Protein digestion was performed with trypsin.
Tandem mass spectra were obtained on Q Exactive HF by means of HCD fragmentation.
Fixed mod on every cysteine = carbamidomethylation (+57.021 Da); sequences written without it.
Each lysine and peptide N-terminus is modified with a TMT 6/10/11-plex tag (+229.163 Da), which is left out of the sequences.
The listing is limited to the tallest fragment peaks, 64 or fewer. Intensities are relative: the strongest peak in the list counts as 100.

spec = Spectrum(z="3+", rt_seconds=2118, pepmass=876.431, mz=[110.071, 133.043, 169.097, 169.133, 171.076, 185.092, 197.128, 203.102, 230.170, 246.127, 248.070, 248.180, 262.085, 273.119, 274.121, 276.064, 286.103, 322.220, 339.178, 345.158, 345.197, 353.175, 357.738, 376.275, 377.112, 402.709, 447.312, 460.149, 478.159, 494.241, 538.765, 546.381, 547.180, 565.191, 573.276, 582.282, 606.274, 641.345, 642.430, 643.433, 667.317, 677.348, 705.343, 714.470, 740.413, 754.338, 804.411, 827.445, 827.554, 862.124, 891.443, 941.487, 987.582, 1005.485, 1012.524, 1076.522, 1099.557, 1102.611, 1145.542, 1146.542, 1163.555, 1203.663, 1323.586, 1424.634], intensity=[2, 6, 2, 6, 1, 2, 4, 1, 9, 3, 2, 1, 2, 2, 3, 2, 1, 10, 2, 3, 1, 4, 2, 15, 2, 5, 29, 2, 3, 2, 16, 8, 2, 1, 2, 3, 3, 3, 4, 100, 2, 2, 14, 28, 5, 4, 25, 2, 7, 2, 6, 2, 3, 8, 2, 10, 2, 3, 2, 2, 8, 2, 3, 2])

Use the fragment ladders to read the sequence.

Given a precursor m/z of 876.431 and a charge of 3+, the neutral mass equals 2626.271 Da.

y series, read from the C-terminus, starting from water plus a proton (19.018):
y1 376.275: +357.257 = K(+229.16)
y2 447.312: +71.037 = A
y3 546.381: +99.069 = V
y4 643.433: +97.052 = P
y5 714.470: +71.037 = A
y6 827.554: +113.084 = L/I
y7 987.582: +160.028 = C(+57.02)
y8 1102.611: +115.029 = maybe D
y9 1203.663: +101.052 = T
Remaining mass between the last y ion and MH+: 1423.62 = an open gap

b series | from N-terminus | start H+ (1.007):
b1 345.197: +344.190 = D with the terminal +229.16
b3 606.274: +261.077 = a gap that may be C(+57.02) + T, or M(+15.99) + N (this step gives no order)
b4 705.343: +99.069 = V
b5 804.411: +99.068 = V
b6 891.443: +87.032 = S
b7 1005.485: +114.042 = N
b8 1076.522: +71.037 = A
b9 1163.555: +87.033 = S
b10 1323.586: +160.031 = C(+57.02)
b11 1424.634: +101.048 = T

Partial sequence: D[261.077 Da]VVSNASCTT[115.029 Da]CLAPVAK. Mass does not tell L from I, so L stands for either.

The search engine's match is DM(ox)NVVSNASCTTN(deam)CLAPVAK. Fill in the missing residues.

261.077 Da is M(ox)N, whose residues add up to 261.078.
115.029 Da is N(deam), whose residues add up to 115.027.
Its calculated mass is 2626.281 Da, and the precursor gives 2626.271.

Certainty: firm, 99%
Peak identities:
  133.043 Imm-C(cam)
  169.097 internal-AP
  169.133 internal-PV-28
  185.092 internal-TT-18
  197.128 internal-PV
  203.102 internal-TT
  230.170 tag ion
  246.127 internal-CL-28
  248.070 internal-SC
  262.085 internal-M(ox)N
  273.119 internal-SNA
  274.121 internal-CL
  276.064 internal-N(deam)C
  322.220 y4^2
  345.158 internal-CLA
  345.197 b1
  357.738 y5^2
  376.275 y1
  377.112 internal-TN(deam)C
  447.312 y2
  478.159 internal-CTTN(deam)
  546.381 y3
  606.274 b3
  641.345 b4-64
  643.433 y4
  677.348 a4
  705.343 b4
  714.470 y5
  740.413 b5-64
  804.411 b5
  827.445 b6-64
  827.554 y6
  891.443 b6
  941.487 b7-64
  987.582 y7
  1005.485 b7
  1012.524 b8-64
  1076.522 b8
  1099.557 b9-64
  1102.611 y8
  1145.542 b9-18
  1146.542 b9-18 13C
  1163.555 b9
  1203.663 y9
  1323.586 b10
  1424.634 b11